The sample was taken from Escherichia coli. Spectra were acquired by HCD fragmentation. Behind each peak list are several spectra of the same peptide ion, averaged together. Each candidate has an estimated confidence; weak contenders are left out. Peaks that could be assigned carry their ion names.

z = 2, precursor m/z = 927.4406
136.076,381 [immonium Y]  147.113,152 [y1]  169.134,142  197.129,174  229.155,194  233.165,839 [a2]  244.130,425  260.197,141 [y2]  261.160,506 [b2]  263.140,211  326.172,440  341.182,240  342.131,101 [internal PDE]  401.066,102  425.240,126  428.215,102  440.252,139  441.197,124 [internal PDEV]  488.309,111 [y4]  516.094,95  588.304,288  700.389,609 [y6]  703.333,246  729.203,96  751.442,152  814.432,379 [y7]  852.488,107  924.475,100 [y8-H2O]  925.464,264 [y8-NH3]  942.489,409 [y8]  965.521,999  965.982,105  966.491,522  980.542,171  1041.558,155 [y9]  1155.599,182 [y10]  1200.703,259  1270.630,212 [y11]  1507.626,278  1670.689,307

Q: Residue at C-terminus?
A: That is lysine (K).

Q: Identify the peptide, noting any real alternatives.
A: FIYC[+57.0215]DNVQNPDEVIK
Estimated probability: 0.99

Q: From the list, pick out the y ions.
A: y1, y2, y4, y6, y7, y8, y9, y10 and y11.

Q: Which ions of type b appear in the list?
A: b2.